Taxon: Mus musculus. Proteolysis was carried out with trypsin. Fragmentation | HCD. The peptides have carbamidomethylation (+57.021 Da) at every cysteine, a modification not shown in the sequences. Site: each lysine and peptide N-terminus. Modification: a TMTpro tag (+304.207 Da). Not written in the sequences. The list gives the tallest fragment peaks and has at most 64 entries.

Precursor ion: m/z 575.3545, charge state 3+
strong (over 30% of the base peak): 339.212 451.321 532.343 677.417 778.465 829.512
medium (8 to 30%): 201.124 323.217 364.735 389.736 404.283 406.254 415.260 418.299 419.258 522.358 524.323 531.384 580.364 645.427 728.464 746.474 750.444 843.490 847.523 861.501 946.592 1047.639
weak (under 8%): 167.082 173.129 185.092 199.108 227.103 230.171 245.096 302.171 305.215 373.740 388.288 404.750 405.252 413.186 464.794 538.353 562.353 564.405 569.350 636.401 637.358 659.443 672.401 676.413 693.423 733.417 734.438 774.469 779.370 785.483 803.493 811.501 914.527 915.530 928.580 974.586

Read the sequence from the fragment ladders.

The neutral mass calculated from the precursor m/z 575.3545 and charge 3+ is 1723.042 Da.

Beginning at water plus a proton (19.018), read the y ions from the C-terminus:
y1 451.321: +432.303 = K(+304.21)
y2 580.364: +129.043 = E
y3 677.417: +97.053 = P
y4 778.465: +101.048 = T
Step from the final y ion to the whole peptide (MH+): 945.58 = a stretch that the mass alone does not identify

b series, N-terminal residue first, counted from a proton (1.007):
b1 419.258: +418.251 = N with the terminal +304.21
b2 532.343: +113.085 = L/I
b3 645.427: +113.084 = L/I
b4 746.474: +101.047 = T
b5 847.523: +101.049 = T
b6 946.592: +99.069 = V
b7 1047.639: +101.047 = T
From the final b ion to the whole peptide (MH+ minus water): 658.40 = a stretch that the mass alone does not identify

NLITTVTPEK matches; calculated mass 1723.038 Da. These steps cannot tell L from I.

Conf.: 99%
Assignments: int(TV-CO) = 173.13, int(TP) = 199.11, int(TV) = 201.12, int(PE) = 227.10, int(TTV) = 302.17, cleaved tag = 305.22, y3(2+) = 339.21, y4(2+) = 389.74, b1 = 419.26, y1 = 451.32, b2 = 532.34, y2-H2O = 562.35, precursor-H2O(3+) = 569.35, y2 = 580.36, b3 = 645.43, y3 = 677.42, b4-H2O = 728.46, b4 = 746.47, y4 = 778.47, b5-H2O = 829.51, b5 = 847.52, b6-H2O = 928.58, b6 = 946.59, b7 = 1047.64